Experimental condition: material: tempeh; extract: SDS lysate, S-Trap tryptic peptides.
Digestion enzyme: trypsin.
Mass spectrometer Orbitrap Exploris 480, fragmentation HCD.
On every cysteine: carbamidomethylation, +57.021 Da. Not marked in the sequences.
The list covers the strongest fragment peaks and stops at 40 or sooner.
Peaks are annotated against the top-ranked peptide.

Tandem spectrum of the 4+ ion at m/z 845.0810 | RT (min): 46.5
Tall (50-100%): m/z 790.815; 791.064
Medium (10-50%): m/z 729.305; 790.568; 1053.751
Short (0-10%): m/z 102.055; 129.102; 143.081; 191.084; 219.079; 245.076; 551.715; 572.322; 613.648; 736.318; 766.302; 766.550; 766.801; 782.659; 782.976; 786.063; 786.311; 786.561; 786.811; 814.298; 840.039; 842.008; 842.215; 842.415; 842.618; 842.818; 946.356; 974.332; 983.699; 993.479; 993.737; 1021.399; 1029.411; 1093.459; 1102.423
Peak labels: 102.055 (imm. E) | 191.084 (a2) | 219.079 (b2) | 551.715 (y8(2+)) | 729.305 (y17(3+)) | 766.302 (y24(4+)) | 766.550 (y24(4+) isotope) | 766.801 (y24(4+) 2nd isotope) | 814.298 (y6) | 946.356 (y22(3+)) | 1021.399 (y24(3+)) | 1053.751 (y25(3+)) | 1093.459 (y17(2+)) | 1102.423 (y8)
Best hit: SMPPQCSCEDIRLN[+0.9840]SCHSDCKSCMCTR
Reliability: 0.40
Other contenders: SMPPQCSCEDIRLNSCHSDCKSCMCTR via the M+1 peak (0.05)
Precursor neutral mass: 3376.295 Da